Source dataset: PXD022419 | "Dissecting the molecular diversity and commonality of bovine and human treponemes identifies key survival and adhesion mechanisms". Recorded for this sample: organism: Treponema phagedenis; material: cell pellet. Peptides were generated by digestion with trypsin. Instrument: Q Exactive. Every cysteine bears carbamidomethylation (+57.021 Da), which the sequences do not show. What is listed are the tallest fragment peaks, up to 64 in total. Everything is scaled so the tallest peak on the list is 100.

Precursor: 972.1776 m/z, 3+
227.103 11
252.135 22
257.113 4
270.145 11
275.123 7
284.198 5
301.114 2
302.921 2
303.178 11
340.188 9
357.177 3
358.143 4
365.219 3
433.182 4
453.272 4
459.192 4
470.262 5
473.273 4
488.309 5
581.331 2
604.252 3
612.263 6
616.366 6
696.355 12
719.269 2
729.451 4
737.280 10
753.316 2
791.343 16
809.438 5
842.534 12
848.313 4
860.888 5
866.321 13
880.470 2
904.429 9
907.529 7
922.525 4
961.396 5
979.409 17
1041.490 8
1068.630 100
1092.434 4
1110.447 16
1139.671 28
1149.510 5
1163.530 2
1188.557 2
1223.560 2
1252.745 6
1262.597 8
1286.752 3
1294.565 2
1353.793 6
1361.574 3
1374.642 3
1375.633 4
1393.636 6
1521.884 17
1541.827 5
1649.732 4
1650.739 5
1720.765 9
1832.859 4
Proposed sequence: ALVPEMTYDEIMPATLAPELIQDLLK - strong, 90%
Mods: none
Molecular formula: C132H216N28O41S2
Error: -0.3 ppm
Intensity explained: 59%
Bonds covered: 12 of 25
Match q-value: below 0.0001
From protein: beta-N-acetylhexosaminidase (FUT82_00185, A0A0B7GXS1)
Order taken from the database: A1-V3, P4-E10, P13-A14, P18-E19, D23-K26
Peak assignments:
227.103 11 int PE
252.135 22 int PAT-H2O
257.113 4 n/a
270.145 11 int PAT
275.123 7 n/a
284.198 5 b3
301.114 2 n/a
302.921 2 n/a
303.178 11 n/a
340.188 9 int PEL
357.177 3 int IQD
358.143 4 int PEM
365.219 3 n/a
433.182 4 n/a
453.272 4 int PELI
459.192 4 int PEMT
470.262 5 int LIQD
473.273 4 n/a
488.309 5 y4
581.331 2 int PELIQ
604.252 3 n/a
612.263 6 n/a
616.366 6 y5
696.355 12 int PELIQD
719.269 2 n/a
729.451 4 y6
737.280 10 int PEMTYD
753.316 2 n/a
791.343 16 n/a
809.438 5 n/a
842.534 12 y7
848.313 4 n/a
860.888 5 n/a
866.321 13 n/a
880.470 2 n/a
904.429 9 n/a
907.529 7 n/a
922.525 4 n/a
961.396 5 n/a
979.409 17 n/a
1041.490 8 n/a
1068.630 100 y9
1092.434 4 n/a
1110.447 16 n/a
1139.671 28 y10
1149.510 5 b10
1163.530 2 n/a
1188.557 2 n/a
1223.560 2 n/a
1252.745 6 y11
1262.597 8 b11
1286.752 3 n/a
1294.565 2 n/a
1353.793 6 y12
1361.574 3 n/a
1374.642 3 n/a
1375.633 4 b12-H2O
1393.636 6 b12
1521.884 17 y14
1541.827 5 n/a
1649.732 4 n/a
1650.739 5 n/a
1720.765 9 n/a
1832.859 4 n/a